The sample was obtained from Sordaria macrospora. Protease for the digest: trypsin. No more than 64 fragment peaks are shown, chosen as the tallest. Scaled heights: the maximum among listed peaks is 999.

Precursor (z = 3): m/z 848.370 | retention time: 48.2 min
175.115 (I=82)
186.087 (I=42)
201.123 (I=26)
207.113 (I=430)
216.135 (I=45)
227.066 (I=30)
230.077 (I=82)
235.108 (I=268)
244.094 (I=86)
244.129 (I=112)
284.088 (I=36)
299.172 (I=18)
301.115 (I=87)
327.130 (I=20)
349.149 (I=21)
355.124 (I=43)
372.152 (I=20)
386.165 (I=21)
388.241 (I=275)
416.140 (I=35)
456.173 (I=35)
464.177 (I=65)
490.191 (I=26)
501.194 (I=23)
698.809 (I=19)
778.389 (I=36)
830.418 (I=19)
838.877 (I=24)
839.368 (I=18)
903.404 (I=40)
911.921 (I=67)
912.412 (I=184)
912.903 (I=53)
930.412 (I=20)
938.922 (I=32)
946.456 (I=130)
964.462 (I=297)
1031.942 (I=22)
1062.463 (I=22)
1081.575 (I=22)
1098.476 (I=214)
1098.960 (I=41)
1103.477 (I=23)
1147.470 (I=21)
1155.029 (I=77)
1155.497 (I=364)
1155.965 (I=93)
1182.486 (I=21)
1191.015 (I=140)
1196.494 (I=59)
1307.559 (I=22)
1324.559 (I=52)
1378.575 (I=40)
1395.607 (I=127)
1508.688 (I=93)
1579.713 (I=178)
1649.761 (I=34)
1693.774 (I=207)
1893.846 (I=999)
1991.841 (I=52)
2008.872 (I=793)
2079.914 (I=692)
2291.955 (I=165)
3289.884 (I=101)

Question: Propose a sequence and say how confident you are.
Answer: YANDADAENAIANMDGQEFDGRR, probability 99%

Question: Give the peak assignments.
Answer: 186.087 int. AN; 207.113 a2; 230.077 int. ND; 235.108 b2; 244.094 int. EN; 299.172 int. NAI; 301.115 int. AND; 349.149 b3; 372.152 int. ANDA; 386.165 int. AENA; 388.241 y3; 416.140 int. NDAD; 464.177 b4; 838.877 y15-17^2; 903.404 y16-17^2; 911.921 y16^2; 938.922 y17-17^2; 946.456 y8-18; 964.462 y8; 1031.942 y19-17^2; 1062.463 y9-17; 1324.559 y11; 1378.575 y12-17; 1395.607 y12; 1508.688 y13; 1579.713 y14; 1693.774 y15; 1893.846 y17; 1991.841 y18-17; 2008.872 y18; 2079.914 y19; 2291.955 y21-17

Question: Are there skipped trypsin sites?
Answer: The peptide has 1, after R22.

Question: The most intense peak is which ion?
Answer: m/z 1893.846 is assigned as y17, that is, the last 17 residues (AENAIANMDGQEFDGRR), charge 1+.

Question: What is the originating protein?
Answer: RRM domain-containing protein (SMACR_04282, A0A8S9A220), residues 50 to 72.

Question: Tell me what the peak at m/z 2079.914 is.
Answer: That's y19 at m/z 2079.914, in other words the last 19 residues (ADAENAIANMDGQEFDGRR), charge 1+.